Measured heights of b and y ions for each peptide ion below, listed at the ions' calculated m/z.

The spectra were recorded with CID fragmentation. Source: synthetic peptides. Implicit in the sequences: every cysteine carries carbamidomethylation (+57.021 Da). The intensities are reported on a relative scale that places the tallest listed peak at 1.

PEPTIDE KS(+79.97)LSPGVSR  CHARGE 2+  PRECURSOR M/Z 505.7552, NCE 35
Peak: 175.119, Intensity: 0.080 "y1"
Peak: 248.612, Intensity: 0.010 "b4++"
Peak: 258.150, Intensity: 0.020 "y5++"
Peak: 262.151, Intensity: 0.230 "y2"
Peak: 296.101, Intensity: 0.090 "b2"
Peak: 297.138, Intensity: 0.010 "b5++"
Peak: 325.649, Intensity: 0.010 "b6++"
Peak: 358.208, Intensity: 0.010 "y7++"
Peak: 361.219, Intensity: 0.030 "y3"
Peak: 375.183, Intensity: 0.020 "b7++"
Peak: 409.185, Intensity: 0.010 "b3"
Peak: 418.241, Intensity: 0.070 "y4"
Peak: 418.699, Intensity: 0.030 "b8++"
Peak: 441.708, Intensity: 0.040 "y8++"
Peak: 496.217, Intensity: 1.000 "b4"
Peak: 515.294, Intensity: 0.940 "y5"
Peak: 593.269, Intensity: 0.030 "b5"
Peak: 602.326, Intensity: 0.450 "y6"
Peak: 715.410, Intensity: 0.750 "y7"
Peak: 749.359, Intensity: 0.110 "b7"
Peak: 836.391, Intensity: 0.030 "b8"
Peak: 882.408, Intensity: 0.330 "y8"

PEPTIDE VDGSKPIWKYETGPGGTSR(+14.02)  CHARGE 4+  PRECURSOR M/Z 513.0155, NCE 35
Peak: 189.135, Intensity: 0.030 "y1"
Peak: 215.103, Intensity: 0.120 "b2"
Peak: 217.622, Intensity: 0.010 "y4++"
Peak: 272.124, Intensity: 0.010 "b3"
Peak: 276.167, Intensity: 0.070 "y2"
Peak: 294.659, Intensity: 0.660 "y6++"
Peak: 323.169, Intensity: 0.070 "y7++"
Peak: 349.198, Intensity: 0.020 "b7++"
Peak: 359.156, Intensity: 0.010 "b4"
Peak: 373.693, Intensity: 0.040 "y8++"
Peak: 377.214, Intensity: 0.080 "y3"
Peak: 434.236, Intensity: 0.220 "y4"
Peak: 435.228, Intensity: 0.120 "b11+++"
Peak: 438.215, Intensity: 0.020 "y9++"
Peak: 442.237, Intensity: 0.020 "b8++"
Peak: 451.558, Intensity: 0.030 "y12+++"
Peak: 468.910, Intensity: 0.080 "b12+++"
Peak: 487.251, Intensity: 0.020 "b5"
Peak: 487.917, Intensity: 0.140 "b13+++"
Peak: 489.253, Intensity: 0.050 "y13+++"
Peak: 491.257, Intensity: 0.420 "y5"
Peak: 506.285, Intensity: 0.170 "b9++"
Peak: 520.268, Intensity: 0.060 "b14+++"
Peak: 521.604, Intensity: 0.020 "y14+++"
Peak: 539.275, Intensity: 0.210 "b15+++"
Peak: 558.282, Intensity: 0.070 "b16+++"
Peak: 583.794, Intensity: 0.050 "y11++"
Peak: 584.304, Intensity: 0.020 "b6"
Peak: 588.310, Intensity: 0.070 "y6"
Peak: 591.965, Intensity: 0.050 "b17+++"
Peak: 593.313, Intensity: 0.020 "y16+++"
Peak: 612.320, Intensity: 0.890 "y17+++"
Peak: 645.331, Intensity: 0.350 "y7"
Peak: 650.662, Intensity: 0.700 "y18+++"
Peak: 676.833, Intensity: 0.020 "y12++"
Peak: 697.388, Intensity: 0.120 "b7"
Peak: 702.862, Intensity: 0.110 "b12++"
Peak: 731.372, Intensity: 1.000 "b13++"
Peak: 733.375, Intensity: 0.020 "y13++"
Peak: 746.379, Intensity: 0.010 "y8"
Peak: 781.902, Intensity: 0.030 "y14++"
Peak: 808.409, Intensity: 0.060 "b15++"
Peak: 836.920, Intensity: 0.020 "b16++"
Peak: 883.467, Intensity: 0.040 "b8"
Peak: 975.489, Intensity: 0.020 "y18++"

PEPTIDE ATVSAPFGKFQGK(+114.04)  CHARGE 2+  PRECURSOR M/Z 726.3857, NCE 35
Peak: 261.156, Intensity: 0.030 "y1"
Peak: 318.177, Intensity: 0.080 "y2"
Peak: 359.193, Intensity: 0.020 "b4"
Peak: 430.230, Intensity: 0.050 "b5"
Peak: 503.771, Intensity: 0.010 "b10++"
Peak: 511.775, Intensity: 0.190 "y8++"
Peak: 547.293, Intensity: 0.050 "y9++"
Peak: 567.801, Intensity: 0.040 "b11++"
Peak: 590.809, Intensity: 0.080 "y10++"
Peak: 593.304, Intensity: 0.050 "y4"
Peak: 640.343, Intensity: 0.080 "y11++"
Peak: 674.351, Intensity: 0.020 "b7"
Peak: 690.867, Intensity: 0.020 "y12++"
Peak: 778.421, Intensity: 0.070 "y6"
Peak: 859.467, Intensity: 0.020 "b9"
Peak: 925.489, Intensity: 0.030 "y7"
Peak: 1006.536, Intensity: 0.060 "b10"
Peak: 1022.542, Intensity: 1.000 "y8"
Peak: 1093.579, Intensity: 0.070 "y9"
Peak: 1134.594, Intensity: 0.100 "b11"
Peak: 1180.611, Intensity: 0.050 "y10"
Peak: 1191.616, Intensity: 0.030 "b12"

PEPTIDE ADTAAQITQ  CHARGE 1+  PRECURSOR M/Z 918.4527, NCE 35
Peak: 359.156, Intensity: 0.030 "b4"
Peak: 430.193, Intensity: 0.070 "b5"
Peak: 489.267, Intensity: 0.080 "y4"
Peak: 558.252, Intensity: 0.230 "b6"
Peak: 560.304, Intensity: 0.020 "y5"
Peak: 671.336, Intensity: 1.000 "b7"
Peak: 772.384, Intensity: 0.540 "b8"

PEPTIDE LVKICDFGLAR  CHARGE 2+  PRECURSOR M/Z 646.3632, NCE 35
Peak: 213.160, Intensity: 0.010 "b2"
Peak: 341.255, Intensity: 0.040 "b3"
Peak: 416.262, Intensity: 0.040 "y4"
Peak: 454.339, Intensity: 0.190 "b4"
Peak: 476.239, Intensity: 0.020 "y8++"
Peak: 540.287, Intensity: 1.000 "y9++"
Peak: 563.330, Intensity: 0.330 "y5"
Peak: 589.821, Intensity: 0.150 "y10++"
Peak: 614.369, Intensity: 0.050 "b5"
Peak: 678.357, Intensity: 0.080 "y6"
Peak: 729.396, Intensity: 0.190 "b6"
Peak: 838.388, Intensity: 0.510 "y7"
Peak: 876.465, Intensity: 0.020 "b7"
Peak: 951.472, Intensity: 0.450 "y8"
Peak: 1046.570, Intensity: 0.020 "b9"
Peak: 1079.567, Intensity: 0.130 "y9"
Peak: 1117.607, Intensity: 0.030 "b10"